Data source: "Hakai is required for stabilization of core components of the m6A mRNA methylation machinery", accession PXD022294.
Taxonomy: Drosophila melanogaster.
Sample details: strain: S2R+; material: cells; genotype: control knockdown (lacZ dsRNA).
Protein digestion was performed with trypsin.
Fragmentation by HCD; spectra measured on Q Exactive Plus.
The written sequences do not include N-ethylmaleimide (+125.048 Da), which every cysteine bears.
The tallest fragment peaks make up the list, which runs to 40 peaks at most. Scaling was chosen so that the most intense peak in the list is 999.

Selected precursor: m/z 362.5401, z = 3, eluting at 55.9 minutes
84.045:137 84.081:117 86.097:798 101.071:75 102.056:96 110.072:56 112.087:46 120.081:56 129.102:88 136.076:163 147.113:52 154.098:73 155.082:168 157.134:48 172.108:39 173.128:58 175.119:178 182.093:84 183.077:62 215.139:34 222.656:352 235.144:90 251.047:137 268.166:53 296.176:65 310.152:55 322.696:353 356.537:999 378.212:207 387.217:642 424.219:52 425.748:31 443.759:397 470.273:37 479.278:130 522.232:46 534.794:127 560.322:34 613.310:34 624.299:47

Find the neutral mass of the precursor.
1084.598 Da, from (m/z − 1.00728) × 3.

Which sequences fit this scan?
QAIEAEIRR (prob. 0.99)

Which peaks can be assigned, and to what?
175.119: y1
222.656: y3(2+)
322.696: y5(2+)
387.217: y6(2+)
443.759: y7(2+)
296.176: y7(3+)
479.278: y8(2+)
378.212: y6-H2O(2+)
470.273: y8-H2O(2+)
182.093: b2-H2O
183.077: b2-NH3
424.219: b4-H2O
624.299: b6-H2O
101.071: a1
172.108: a2
356.537: prec-H2O(3+)
84.045: Imm-E-H2O
86.097: Imm-L/I
102.056: Imm-E
112.087: Imm-R-NH3